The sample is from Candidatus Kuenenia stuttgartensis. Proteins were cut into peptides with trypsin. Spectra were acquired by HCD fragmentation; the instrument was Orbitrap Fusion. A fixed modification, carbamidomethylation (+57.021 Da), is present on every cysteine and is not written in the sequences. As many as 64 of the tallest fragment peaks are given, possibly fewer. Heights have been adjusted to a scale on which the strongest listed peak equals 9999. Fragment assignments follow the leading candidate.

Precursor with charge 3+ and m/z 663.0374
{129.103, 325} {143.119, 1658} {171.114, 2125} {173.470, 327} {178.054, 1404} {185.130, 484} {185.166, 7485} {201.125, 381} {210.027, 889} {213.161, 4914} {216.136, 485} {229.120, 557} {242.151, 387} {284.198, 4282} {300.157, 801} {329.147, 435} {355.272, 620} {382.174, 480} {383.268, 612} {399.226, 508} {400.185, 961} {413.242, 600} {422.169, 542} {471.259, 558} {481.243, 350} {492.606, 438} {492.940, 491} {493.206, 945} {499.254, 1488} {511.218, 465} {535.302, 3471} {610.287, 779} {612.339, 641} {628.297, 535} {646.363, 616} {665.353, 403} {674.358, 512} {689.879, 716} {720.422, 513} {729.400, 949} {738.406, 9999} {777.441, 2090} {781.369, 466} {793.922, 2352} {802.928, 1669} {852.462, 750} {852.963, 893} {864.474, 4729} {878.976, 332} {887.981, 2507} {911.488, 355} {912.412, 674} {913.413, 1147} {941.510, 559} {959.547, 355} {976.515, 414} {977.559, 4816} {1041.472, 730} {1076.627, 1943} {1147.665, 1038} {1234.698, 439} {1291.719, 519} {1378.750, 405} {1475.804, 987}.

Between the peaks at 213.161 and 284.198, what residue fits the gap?
Delta = 71.037; match: alanine (A) (residue mass 71.037).

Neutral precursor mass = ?
1986.090 Da [(m/z − 1.00728) × 3].

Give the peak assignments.
535.302 (y5) | 720.422 (y7 +GK) | 777.441 (y8 +G) | 864.474 (y9 +S) | 977.559 (y10 +L) | 1076.627 (y11 +V) | 1147.665 (y12 +A) | 1234.698 (y13 +S) | 1291.719 (y14 +G) | 646.363 (y14^2) | 1378.750 (y15 +S) | 689.879 (y15^2) | 1475.804 (y16 +P) | 738.406 (y16^2) | 802.928 (y17^2 +E) | 887.981 (y19^2 +AV) | 213.161 (b2 +VI) | 284.198 (b3 +A) | 383.268 (b4 +V) | 911.488 (b10) | 129.103 (y1-H2O) | 959.547 (y10-H2O) | 729.400 (y16-H2O^2) | 793.922 (y17-H2O^2) | 878.976 (y19-H2O^2) | 185.166 (a2) | 355.272 (a4) | 143.119 (int. AV-CO) | 171.114 (int. AV) | 185.130 (int. IA) | 201.125 (int. LS) | 229.120 (int. VE) | 300.157 (int. AVE) | 329.147 (int. PSGS) | 400.185 (int. PSGSA) | 413.242 (int. IAVE) | 499.254 (int. PSGSAV)

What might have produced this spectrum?
VIAVEPSGSAVLSGGKPGPHK
Confidence in the match: high, 99%

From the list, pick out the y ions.
y5, y7, y8, y9, y10, y11, y12, y13, y14, y15, y16, y17 and y19.

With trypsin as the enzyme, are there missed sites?
Missed sites: 0.

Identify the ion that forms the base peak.
m/z 738.406 is assigned as y16^2, that is, the last 16 residues (PSGSAVLSGGKPGPHK), charge 2+.